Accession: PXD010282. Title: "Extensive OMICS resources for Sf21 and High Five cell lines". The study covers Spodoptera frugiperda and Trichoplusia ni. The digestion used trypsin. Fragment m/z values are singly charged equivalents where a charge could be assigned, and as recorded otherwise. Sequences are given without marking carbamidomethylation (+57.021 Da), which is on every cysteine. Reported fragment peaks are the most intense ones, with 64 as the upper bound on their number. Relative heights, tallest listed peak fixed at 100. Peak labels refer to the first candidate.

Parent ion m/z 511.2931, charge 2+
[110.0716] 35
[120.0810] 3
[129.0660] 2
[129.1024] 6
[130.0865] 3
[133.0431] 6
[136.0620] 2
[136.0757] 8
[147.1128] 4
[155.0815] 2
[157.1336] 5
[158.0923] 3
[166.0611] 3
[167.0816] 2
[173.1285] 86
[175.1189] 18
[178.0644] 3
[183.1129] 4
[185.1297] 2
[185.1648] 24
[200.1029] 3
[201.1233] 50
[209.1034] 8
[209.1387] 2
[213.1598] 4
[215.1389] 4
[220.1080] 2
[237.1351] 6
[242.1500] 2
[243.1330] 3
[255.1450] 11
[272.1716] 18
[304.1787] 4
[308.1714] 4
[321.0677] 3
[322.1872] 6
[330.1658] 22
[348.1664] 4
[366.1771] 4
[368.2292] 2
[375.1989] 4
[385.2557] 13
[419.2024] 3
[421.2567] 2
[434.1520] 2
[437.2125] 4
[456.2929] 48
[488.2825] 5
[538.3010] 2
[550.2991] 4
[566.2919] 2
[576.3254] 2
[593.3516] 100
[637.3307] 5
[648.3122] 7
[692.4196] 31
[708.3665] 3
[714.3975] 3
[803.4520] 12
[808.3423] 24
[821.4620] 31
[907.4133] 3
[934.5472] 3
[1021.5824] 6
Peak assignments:
  175.1189 y1 +R
  272.1716 y2 +P
  385.2557 y3 +L
  456.2929 y4 +A
  593.3516 y5 +H
  692.4196 y6 +V
  821.4620 y7 +E
  934.5472 y8 +L
  201.1233 b2 +SL
  330.1658 b3 +E
  566.2919 b5 +VH
  637.3307 b6 +A
  158.0923 y1-NH3
  255.1450 y2-NH3
  368.2292 y3-NH3
  576.3254 y5-NH3
  803.4520 y7-H2O
  183.1129 b2-H2O
  173.1285 a2
  538.3010 a5
  1021.5824 precursor
  157.1336 int AL-CO
  185.1297 int AL
  209.1034 int HA
  209.1387 int VH-CO
  215.1389 int LE-CO
  237.1351 int VH
  243.1330 int LE
  308.1714 int VHA
  322.1872 int HAL
  348.1664 int EVH-H2O
  366.1771 int EVH
  421.2567 int VHAL
  437.2125 int EVHA
  110.0716 Imm-H
Proposed peptides:
* SLEVHALPR (secure, 99%)
Error: +0.0 ppm
Cleavages seen: 8 of 8
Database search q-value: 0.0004
Stretches of unproven order: none